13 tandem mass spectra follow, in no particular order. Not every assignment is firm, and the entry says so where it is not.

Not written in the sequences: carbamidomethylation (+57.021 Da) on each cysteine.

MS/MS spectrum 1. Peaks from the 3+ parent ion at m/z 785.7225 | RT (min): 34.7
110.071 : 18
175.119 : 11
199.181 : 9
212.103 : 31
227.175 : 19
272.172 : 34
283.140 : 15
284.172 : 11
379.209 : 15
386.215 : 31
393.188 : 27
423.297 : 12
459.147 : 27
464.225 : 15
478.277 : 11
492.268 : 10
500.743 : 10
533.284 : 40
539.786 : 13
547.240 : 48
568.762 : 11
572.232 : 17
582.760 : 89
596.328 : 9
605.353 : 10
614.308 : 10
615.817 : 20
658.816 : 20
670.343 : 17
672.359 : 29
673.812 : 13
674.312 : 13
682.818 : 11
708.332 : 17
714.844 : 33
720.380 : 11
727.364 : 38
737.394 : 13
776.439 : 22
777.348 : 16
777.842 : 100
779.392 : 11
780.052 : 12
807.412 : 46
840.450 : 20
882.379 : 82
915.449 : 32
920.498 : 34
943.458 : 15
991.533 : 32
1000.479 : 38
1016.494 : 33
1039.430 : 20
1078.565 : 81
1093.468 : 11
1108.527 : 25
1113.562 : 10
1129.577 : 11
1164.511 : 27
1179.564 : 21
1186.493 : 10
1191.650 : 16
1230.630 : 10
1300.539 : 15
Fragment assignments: {"Imm-H": 110.071, "int PNA": 283.140, "y2": 284.172, "y4": 492.268, "y10^2": 539.786, "b10^2": 547.240, "b11^2": 582.760, "y11^2": 596.328, "y5": 605.353, "b13-18^2": 673.812, "b13-18^2 13C": 674.312, "b13^2": 682.818, "y6": 720.380, "y14^2": 737.394, "prec-17^3": 780.052, "y7": 807.412, "b8": 882.379, "y8": 920.498, "y9": 991.533, "y10": 1078.565, "b10": 1093.468, "b11": 1164.511, "y11": 1191.650}
Plausible peptides: {"(+43.01)-AVAHVDDMPNALSALSDLHAHK": "high, 99%"}
Mods: carbamylation on the N-terminus
Molecular formula: C100H159N31O33S
Precursor mass error: +0.8 ppm

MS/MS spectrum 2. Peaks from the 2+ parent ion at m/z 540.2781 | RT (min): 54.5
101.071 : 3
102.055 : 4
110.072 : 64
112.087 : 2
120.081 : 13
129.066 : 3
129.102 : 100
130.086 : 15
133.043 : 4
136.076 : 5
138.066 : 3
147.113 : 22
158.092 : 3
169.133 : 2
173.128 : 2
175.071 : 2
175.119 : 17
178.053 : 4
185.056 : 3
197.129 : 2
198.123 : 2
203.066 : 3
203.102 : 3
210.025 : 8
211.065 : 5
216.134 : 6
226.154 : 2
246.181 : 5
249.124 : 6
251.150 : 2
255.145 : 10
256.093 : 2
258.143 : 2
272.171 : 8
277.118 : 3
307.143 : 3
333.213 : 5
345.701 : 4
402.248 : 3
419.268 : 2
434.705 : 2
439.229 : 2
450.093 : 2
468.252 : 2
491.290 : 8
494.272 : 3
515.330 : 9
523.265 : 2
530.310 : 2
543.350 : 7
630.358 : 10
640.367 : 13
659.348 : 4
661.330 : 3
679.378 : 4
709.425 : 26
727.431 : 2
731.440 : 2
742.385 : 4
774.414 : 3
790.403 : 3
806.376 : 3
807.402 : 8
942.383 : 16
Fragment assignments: {"Imm-E": 102.055, "y1-18": 129.102, "y1-17": 130.086, "y1": 147.113, "y2": 246.181, "y3": 333.213, "y5": 543.350}
Plausible peptides: {"AEM(+15.99)STPLSVK selected as M+1": "medium, 75%", "anything else": "very low, 25%"}

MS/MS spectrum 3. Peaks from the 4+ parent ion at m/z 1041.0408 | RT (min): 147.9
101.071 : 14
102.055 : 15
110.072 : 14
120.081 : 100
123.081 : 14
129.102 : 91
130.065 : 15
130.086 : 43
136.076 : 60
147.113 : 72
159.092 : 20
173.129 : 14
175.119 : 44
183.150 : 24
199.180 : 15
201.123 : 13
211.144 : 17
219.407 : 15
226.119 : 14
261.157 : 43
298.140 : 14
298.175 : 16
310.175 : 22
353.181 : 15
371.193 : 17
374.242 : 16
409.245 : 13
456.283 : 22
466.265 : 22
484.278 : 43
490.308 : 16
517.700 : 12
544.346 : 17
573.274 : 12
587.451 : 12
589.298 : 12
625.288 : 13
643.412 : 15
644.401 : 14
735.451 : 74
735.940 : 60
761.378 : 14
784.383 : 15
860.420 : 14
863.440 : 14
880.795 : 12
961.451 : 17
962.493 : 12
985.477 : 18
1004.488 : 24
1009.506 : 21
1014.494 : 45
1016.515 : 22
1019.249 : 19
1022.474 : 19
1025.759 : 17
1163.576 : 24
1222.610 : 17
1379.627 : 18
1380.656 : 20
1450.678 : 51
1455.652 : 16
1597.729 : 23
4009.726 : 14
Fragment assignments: {"Imm-E": 102.055, "Imm-F": 120.081, "y1-18": 129.102, "y1-17": 130.086, "y1": 147.113, "y2": 261.157, "int IPS": 298.175, "int PSSV": 371.193, "y3": 374.242, "b3-18": 409.245, "y5": 544.346, "int PSSVFA": 589.298, "y6": 643.412, "y9": 1016.515, "y10": 1163.576, "y13": 1450.678}
Plausible peptides: {"NRREEKEETLVIPSTGIKLPSSVFASEFEEDVGLLNK": "low, 60%", "anything else": "low, 40%"}

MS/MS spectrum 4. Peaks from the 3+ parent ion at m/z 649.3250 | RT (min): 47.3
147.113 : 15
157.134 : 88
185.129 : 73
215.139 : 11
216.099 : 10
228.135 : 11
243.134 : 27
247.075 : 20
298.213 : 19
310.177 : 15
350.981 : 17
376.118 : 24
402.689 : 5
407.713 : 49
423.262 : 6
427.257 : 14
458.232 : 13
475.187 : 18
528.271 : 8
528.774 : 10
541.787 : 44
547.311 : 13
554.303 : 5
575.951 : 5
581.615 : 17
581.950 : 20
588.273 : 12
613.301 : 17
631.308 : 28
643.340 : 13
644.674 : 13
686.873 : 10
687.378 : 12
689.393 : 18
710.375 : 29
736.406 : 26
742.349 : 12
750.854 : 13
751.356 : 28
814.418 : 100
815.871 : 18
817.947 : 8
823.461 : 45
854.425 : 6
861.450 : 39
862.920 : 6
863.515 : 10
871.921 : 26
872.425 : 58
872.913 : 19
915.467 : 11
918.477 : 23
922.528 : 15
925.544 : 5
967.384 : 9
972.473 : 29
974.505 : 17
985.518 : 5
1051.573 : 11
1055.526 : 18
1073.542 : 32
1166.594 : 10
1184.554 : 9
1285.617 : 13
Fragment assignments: {"y1": 147.113, "a2": 157.134, "b2": 185.129, "int IE-28": 215.139, "int SQ": 216.099, "int IE": 243.134, "b3": 298.213, "y2": 310.177, "y6^2": 407.713, "y3": 423.262, "b4": 427.257, "y7^2": 458.232, "y9-18^2": 528.271, "y9-18^2 13C": 528.774, "y4": 554.303, "y13-18^2": 750.854, "y13-17^2": 751.356, "y6": 814.418, "y14-17^2": 815.871, "b8-18": 854.425, "y15-18^2": 871.921, "y15-18^2 13C": 872.425, "y7": 915.467, "y9-18": 1055.526, "y9": 1073.542, "y11-18": 1285.617}
Plausible peptides: {"AIIESQTETGTPYMLYK selected as M+1": "fairly high, 90%"}
Mods: none
Molecular formula: C87H137N19O29S

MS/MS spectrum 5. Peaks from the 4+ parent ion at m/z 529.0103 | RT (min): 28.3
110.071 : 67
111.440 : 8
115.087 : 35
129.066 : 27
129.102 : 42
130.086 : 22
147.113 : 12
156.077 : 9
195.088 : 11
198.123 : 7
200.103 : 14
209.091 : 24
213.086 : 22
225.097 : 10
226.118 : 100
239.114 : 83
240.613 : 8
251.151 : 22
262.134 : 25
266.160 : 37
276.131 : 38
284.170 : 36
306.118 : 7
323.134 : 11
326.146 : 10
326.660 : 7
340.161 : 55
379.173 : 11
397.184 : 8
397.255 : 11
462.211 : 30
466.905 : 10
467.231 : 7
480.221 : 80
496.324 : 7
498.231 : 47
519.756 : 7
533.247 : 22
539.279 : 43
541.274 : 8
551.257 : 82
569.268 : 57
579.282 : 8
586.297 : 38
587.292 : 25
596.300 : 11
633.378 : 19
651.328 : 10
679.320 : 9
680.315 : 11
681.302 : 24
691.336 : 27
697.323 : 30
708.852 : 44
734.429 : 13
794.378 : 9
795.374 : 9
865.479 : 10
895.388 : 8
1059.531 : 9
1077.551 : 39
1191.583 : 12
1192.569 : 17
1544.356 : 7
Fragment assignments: {"Imm-H": 110.071, "y1-18": 129.102, "y1-17": 130.086, "y1": 147.113, "int QP-28": 198.123, "int AQ": 200.103, "int PD": 213.086, "int HS": 225.097, "int QP": 226.118, "b2": 239.114, "b5-18^2": 240.613, "int IH": 251.151, "y2-18": 266.160, "b6-18^2": 276.131, "y2": 284.170, "b3": 326.146, "b7-18^2": 340.161, "b4-18": 379.173, "b4": 397.184, "y3": 397.255, "b5-18": 480.221, "y4": 496.324, "b5": 498.231, "y9^2": 539.279, "a6": 541.274, "b6-18": 551.257, "b6": 569.268, "y10-18^2": 587.292, "y10^2": 596.300, "y5": 633.378, "y11-18^2": 651.328, "b7-18": 679.320, "b13-18^2": 681.302, "b7": 697.323, "y12^2": 708.852, "y6": 734.429, "b8": 794.378, "y7": 865.479, "y9-18": 1059.531, "y9": 1077.551, "y10": 1191.583}
Plausible peptides: {"THSATAQPQNPDMTHVIHK": "high, 99%"}
Mods: none
Molecular formula: C89H141N29O29S
Precursor mass error: -2.4 ppm

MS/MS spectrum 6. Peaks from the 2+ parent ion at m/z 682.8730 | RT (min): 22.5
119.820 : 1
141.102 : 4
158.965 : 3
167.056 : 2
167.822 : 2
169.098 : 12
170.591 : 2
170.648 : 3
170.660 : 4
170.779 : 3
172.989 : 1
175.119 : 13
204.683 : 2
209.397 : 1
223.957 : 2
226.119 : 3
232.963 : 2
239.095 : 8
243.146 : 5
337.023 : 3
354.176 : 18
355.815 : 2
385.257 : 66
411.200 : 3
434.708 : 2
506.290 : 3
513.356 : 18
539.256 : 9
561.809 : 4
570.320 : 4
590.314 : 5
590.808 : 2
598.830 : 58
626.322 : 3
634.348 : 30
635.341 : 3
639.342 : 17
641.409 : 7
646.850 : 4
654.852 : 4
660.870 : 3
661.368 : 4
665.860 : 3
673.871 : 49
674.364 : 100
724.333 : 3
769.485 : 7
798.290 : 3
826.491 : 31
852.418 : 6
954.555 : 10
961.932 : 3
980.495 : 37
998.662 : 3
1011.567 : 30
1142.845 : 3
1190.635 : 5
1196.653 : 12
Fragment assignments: {"a2": 141.102, "b2": 169.098, "y1": 175.119, "b3": 226.119, "b4": 354.176, "y3": 385.257, "b5": 411.200, "y9^2": 506.290, "y4": 513.356, "b6": 539.256, "y10-17^2": 561.809, "y10^2": 570.320, "y11-17^2": 590.314, "y11^2": 598.830, "y12^2": 634.348, "y5": 641.409, "prec-18^2": 673.871, "prec-17^2": 674.364, "b8": 724.333, "y7": 826.491, "y8": 954.555, "b10": 980.495, "y9": 1011.567, "b12": 1190.635, "y11": 1196.653}
Plausible peptides: {"PAGQGQGQQKPLR": "high, 99%"}
Mods: none
Molecular formula: C57H97N21O18
Precursor mass error: -0.4 ppm

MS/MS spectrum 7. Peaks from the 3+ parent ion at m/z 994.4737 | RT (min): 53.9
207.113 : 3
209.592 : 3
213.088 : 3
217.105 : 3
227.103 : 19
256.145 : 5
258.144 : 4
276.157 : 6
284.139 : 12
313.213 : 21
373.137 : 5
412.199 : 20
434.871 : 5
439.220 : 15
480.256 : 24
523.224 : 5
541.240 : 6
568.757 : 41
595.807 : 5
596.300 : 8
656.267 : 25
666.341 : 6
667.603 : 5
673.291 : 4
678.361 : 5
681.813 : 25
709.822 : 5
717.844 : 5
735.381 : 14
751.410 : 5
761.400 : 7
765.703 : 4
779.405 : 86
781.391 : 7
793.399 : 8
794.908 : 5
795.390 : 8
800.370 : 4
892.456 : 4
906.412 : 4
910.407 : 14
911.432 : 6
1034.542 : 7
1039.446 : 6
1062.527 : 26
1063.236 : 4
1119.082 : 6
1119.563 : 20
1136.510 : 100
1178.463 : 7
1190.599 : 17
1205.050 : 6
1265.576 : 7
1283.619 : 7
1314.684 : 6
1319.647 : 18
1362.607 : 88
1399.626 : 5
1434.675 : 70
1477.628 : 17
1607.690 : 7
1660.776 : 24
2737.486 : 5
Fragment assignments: {"y2-18": 258.144, "y2": 276.157, "int QED": 373.137, "int PWQ": 412.199, "y3": 439.220, "int RPPE": 480.256, "int PWQE": 541.240, "y9^2": 568.757, "int PWQED": 656.267, "y5": 666.341, "y11-17^2": 673.291, "y11^2": 681.813, "y6": 795.390, "y7": 910.407, "y8": 1039.446, "y9": 1136.510, "y10": 1265.576, "y11": 1362.607, "y12": 1477.628}
Plausible peptides: {"GKRPPEPTTPWQEDPEPEDENLYEK": "fairly high, 90%"}
Mods: none
Molecular formula: C131H193N33O47
Precursor mass error: +8.9 ppm

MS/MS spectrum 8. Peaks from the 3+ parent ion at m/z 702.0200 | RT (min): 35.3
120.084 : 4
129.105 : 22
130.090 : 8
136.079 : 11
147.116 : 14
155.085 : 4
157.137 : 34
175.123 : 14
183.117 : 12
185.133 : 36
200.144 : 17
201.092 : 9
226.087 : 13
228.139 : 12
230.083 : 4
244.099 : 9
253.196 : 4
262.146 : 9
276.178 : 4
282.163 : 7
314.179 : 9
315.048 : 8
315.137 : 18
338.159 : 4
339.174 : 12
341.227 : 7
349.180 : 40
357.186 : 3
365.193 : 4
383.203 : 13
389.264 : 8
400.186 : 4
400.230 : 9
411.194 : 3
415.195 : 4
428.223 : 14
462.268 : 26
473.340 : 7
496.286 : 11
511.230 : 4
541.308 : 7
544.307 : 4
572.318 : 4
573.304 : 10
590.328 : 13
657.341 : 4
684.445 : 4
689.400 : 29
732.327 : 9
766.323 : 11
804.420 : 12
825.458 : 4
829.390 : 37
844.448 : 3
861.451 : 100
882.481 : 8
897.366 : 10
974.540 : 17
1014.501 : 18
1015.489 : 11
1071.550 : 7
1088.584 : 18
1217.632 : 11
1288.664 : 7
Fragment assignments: {"y7": 804.420, "y10-17": 1071.550}
Plausible peptides: {"(+42.01)-M(+15.99)SRNRIAENLGDVQISDK": "low, 60%", "anything else": "low, 40%"}

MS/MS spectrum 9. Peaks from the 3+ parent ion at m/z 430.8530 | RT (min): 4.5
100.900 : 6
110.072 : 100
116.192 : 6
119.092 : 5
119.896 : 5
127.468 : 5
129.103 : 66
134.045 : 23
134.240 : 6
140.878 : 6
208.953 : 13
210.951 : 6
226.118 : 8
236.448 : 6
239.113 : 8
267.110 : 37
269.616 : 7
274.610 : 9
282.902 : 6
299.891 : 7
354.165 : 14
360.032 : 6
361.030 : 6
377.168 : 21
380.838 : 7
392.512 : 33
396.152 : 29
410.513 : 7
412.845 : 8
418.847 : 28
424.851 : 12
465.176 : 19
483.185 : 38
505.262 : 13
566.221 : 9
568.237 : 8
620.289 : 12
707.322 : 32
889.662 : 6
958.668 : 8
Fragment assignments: {"Imm-H": 110.072, "y1": 134.045, "a2": 239.113, "b2": 267.110, "y6^2": 354.165, "y3": 377.168, "b3": 396.152, "prec-18^3": 424.851, "b4-18": 465.176, "b4": 483.185, "y4": 505.262, "b5-18": 566.221, "y10-18^2": 568.237, "y5": 620.289, "y6": 707.322}
Plausible peptides: {"HEESTSDKKDD": "high, 99%"}
Mods: none
Molecular formula: C50H79N15O25
Precursor mass error: +0.0 ppm

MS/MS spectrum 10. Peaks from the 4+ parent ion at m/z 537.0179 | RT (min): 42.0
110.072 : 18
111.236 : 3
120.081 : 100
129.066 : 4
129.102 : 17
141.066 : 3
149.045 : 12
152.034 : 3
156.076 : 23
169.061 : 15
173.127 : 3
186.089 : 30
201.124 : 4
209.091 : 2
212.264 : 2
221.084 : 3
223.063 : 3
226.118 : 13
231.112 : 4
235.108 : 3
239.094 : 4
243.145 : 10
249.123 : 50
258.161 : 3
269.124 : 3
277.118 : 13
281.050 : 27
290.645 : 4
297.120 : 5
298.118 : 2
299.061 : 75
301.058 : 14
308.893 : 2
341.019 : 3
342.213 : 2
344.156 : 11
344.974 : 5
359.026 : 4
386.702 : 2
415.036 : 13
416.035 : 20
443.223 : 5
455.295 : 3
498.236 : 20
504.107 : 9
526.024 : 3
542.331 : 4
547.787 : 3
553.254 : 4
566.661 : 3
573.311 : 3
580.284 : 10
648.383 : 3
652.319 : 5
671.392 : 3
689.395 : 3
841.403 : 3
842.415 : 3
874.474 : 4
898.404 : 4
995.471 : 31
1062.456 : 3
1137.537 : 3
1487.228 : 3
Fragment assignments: {"Imm-H": 110.072, "Imm-F": 120.081, "y2^2": 129.066, "y1": 156.076, "int SI-28": 173.127, "int SI": 201.124, "int FS": 235.108, "int NK": 243.145, "a2": 249.123, "int PGN": 269.124, "b2": 277.118, "y5^2": 290.645, "int NKV": 342.213, "y3": 344.156, "y4": 443.223, "int INKV": 455.295, "y9^2": 498.236, "int PGNFH": 553.254, "y5": 580.284, "int PGNFHV": 652.319, "y7": 841.403, "y8": 898.404, "y9": 995.471}
Plausible peptides: {"FEGQFSINKVPGNFHVSTH": "high, 99%"}
Mods: none
Molecular formula: C98H141N27O28
Precursor mass error: -0.7 ppm

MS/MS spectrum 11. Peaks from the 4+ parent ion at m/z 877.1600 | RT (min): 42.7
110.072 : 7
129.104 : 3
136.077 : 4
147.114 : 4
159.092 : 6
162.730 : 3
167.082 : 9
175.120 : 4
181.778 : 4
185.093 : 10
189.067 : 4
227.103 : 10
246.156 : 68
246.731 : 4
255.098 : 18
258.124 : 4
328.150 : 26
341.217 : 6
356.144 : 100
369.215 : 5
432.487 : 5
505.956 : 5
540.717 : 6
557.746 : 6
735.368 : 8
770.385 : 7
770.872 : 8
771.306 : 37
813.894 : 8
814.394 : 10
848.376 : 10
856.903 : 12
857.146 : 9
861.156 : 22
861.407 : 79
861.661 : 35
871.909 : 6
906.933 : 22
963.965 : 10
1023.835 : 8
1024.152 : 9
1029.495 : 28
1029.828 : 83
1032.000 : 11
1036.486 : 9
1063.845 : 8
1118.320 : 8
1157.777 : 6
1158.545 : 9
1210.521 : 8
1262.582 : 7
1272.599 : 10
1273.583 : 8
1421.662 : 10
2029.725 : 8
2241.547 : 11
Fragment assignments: {"Imm-H": 110.072, "Imm-W": 159.092, "y1": 175.120, "y2": 246.156, "b2-64": 255.098, "int ETP": 328.150, "b3-64": 356.144, "int PSAI": 369.215, "y7": 735.368, "y16^2": 770.385, "y17^2": 813.894, "y17^2 13C": 814.394, "prec-64^4": 861.156, "prec-64^4 13C": 861.407, "prec-64^4 13C2": 861.661, "y19^2": 906.933, "y31^3": 1029.495, "y31^3 13C": 1029.828, "y21^2": 1032.000, "y12": 1158.545, "y13": 1272.599}
Plausible peptides: {"(+42.01)-M(+15.99)ETPSAINGNPSWHLADSPAVNGATGHSSSLDAR": "fairly high, 90%"}
Mods: acetylation on the N-terminus and oxidation on M1
Molecular formula: C146H225N45O54S
Precursor mass error: +4.1 ppm

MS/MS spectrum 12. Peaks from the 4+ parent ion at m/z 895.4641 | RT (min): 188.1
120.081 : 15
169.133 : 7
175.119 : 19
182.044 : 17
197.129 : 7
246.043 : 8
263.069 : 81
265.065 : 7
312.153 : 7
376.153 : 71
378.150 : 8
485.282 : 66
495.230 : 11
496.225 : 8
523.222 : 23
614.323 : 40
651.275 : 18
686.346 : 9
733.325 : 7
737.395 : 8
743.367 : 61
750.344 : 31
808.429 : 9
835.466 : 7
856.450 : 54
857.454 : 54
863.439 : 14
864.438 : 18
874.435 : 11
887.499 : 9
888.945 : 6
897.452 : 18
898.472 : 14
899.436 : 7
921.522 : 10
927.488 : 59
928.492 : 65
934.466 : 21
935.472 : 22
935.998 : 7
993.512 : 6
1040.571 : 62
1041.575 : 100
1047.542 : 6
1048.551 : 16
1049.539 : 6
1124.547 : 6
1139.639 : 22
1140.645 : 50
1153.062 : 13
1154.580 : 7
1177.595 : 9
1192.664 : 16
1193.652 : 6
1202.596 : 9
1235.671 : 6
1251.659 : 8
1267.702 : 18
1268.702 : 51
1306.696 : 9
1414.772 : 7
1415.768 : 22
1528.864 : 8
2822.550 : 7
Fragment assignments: {"Imm-F": 120.081, "y1": 175.119, "y4": 485.282, "y5": 614.323, "y6": 743.367, "y7": 856.450, "y7 13C": 857.454, "y8": 927.488, "y8 13C": 928.492, "y9": 1040.571, "y10": 1139.639, "y11": 1267.702, "y12": 1414.772}
Plausible peptides: {"QPFKGWALYCAGKAARDMLFQVLALEEPNVR": "fairly high, 90%"}
Mods: only the fixed ones
Molecular formula: C163H252N44O43S2
Precursor mass error: -1.5 ppm

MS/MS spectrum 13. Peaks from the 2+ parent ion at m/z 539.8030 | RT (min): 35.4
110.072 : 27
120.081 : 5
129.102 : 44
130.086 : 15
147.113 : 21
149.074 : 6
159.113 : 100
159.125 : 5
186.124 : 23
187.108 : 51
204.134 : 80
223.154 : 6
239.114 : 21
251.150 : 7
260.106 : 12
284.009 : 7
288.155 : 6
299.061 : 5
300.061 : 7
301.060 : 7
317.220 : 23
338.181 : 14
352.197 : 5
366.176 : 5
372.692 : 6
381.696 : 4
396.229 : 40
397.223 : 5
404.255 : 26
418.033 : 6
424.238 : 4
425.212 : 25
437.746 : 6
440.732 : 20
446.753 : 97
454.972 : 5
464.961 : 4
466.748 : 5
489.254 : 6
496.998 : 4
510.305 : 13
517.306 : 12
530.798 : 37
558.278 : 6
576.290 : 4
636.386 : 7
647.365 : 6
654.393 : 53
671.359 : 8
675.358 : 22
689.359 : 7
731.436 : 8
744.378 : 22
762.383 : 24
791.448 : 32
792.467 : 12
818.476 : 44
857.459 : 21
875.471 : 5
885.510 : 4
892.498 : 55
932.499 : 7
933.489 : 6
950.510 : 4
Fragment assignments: {"Imm-H": 110.072, "y1-18": 129.102, "y1-17": 130.086, "y1": 147.113, "a2": 159.113, "y2-18": 186.124, "b2": 187.108, "y2": 204.134, "int HL-28": 223.154, "int TH": 239.114, "int HL": 251.150, "b3": 288.155, "y3": 317.220, "b6^2": 338.181, "int THL": 352.197, "b7-18^2": 372.692, "b7^2": 381.696, "y7^2": 396.229, "y4": 404.255, "b4": 425.212, "y8-18^2": 437.746, "y8^2": 446.753, "b9^2": 466.748, "int THLH": 489.254, "prec-18^2": 530.798, "y6-18": 636.386, "a6": 647.365, "y6": 654.393, "b6": 675.358, "b7-18": 744.378, "b7": 762.383, "y7": 791.448, "b8-18": 857.459, "b8": 875.471, "y8": 892.498, "b9": 932.499}
Plausible peptides: {"SVTHLHSIGK": "high, 99%"}
Mods: none
Molecular formula: C47H79N15O14
Precursor mass error: -1.5 ppm

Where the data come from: The sample was taken from Homo sapiens. The experiment used HCD for fragmentation.